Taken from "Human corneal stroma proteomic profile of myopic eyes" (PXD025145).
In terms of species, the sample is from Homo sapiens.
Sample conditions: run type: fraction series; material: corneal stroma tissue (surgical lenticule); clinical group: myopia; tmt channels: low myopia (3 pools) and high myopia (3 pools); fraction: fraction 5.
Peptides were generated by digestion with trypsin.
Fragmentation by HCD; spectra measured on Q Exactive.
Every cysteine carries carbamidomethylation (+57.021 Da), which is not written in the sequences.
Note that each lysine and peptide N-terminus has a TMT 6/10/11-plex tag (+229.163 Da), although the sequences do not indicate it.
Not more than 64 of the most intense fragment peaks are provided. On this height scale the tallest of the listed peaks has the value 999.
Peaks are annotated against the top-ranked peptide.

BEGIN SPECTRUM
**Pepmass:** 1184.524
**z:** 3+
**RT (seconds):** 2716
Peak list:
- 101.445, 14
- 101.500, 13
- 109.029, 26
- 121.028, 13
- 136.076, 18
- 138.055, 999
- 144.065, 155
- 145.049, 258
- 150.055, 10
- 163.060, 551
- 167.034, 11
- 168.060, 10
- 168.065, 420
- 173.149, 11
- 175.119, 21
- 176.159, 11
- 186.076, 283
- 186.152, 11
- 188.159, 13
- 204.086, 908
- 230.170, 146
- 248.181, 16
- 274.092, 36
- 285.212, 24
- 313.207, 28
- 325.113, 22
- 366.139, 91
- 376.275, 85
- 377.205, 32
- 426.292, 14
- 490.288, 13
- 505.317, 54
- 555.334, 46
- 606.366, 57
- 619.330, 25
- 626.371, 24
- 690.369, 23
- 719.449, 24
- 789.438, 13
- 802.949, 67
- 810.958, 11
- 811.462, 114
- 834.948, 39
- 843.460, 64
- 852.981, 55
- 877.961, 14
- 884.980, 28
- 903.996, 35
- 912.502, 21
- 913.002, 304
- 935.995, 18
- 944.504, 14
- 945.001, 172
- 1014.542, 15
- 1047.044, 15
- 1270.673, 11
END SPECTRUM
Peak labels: imm. Y 136.076 | HexNAc fragment 138.055 | HexNAc fragment 144.065 | HexNAc-2H2O 168.065 | HexNAc-H2O 186.076 | HexNAc 204.086 | intact tag 230.170 | HexHexNAc 366.139 | y1 376.275 | b1 377.205 | b2-CH4SO 426.292 | b2 490.288 | y2 505.317 | b3-CH4SO 555.334 | y3 606.366 | b3 619.330 | b4-CH4SO 626.371 | b4 690.369 | y4 719.449 | b5-CH4SO 789.438 | Y0²⁺ 843.460 | Y1²⁺ 945.001
Assignment: M(ox)LEAYN(HexNAc2Hex9)LTEK isolated at M+1
Est. probability: 0.90
Other candidates: none found
Modified residues: oxidation on M1 and an N-glycan of composition HexNAc2Hex9 on N6; Species: Homo sapiens; Precursor neutral mass: 3550.550 Da (M+1 peak); Order not shown by the fragments: Y5-N6